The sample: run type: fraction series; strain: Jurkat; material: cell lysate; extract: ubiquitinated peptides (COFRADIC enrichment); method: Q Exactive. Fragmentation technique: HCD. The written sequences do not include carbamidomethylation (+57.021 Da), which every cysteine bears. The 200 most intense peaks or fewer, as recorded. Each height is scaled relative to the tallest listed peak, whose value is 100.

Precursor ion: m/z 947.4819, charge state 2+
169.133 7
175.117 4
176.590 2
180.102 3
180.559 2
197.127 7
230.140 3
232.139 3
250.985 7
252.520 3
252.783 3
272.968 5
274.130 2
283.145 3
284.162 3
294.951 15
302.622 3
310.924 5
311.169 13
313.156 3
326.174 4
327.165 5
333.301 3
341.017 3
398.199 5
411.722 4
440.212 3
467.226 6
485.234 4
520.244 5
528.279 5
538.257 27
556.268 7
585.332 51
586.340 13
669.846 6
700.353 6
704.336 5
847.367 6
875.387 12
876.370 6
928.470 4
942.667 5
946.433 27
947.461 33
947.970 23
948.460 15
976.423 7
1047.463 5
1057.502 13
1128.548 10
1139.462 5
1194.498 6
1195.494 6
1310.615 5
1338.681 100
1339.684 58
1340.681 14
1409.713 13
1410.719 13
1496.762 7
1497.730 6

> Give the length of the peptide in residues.
Residue count: 18.

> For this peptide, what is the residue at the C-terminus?
R, that is, arginine.

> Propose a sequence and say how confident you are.
PVNSSAPLAEDIDPELAR (0.99)

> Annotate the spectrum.
a2 169.133, y1 175.117, b2 197.127, b3 311.169, b4 398.199, b5-H2O 467.226, b5 485.234, y9-H2O 2+ 520.244, b6-H2O 538.257, b6 556.268, y5 585.332, y5 13C 586.340, y12 2+ 669.846, y6 700.353, y8 928.470, y9 1057.502, y10 1128.548, y12 1338.681, y12 13C 1339.684, y12 13C2 1340.681, y13 1409.713, y13 13C 1410.719, y14 1496.762

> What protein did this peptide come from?
Hepatocyte growth factor-regulated tyrosine kinase substrate (HGS, O14964), residues 311 to 328.

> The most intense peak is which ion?
m/z 1338.681 is labelled y12, which refers to the last 12 residues (PLAEDIDPELAR), charge 1+.

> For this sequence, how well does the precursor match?
Theory gives m/z 947.4813; the error is then +0.7 ppm.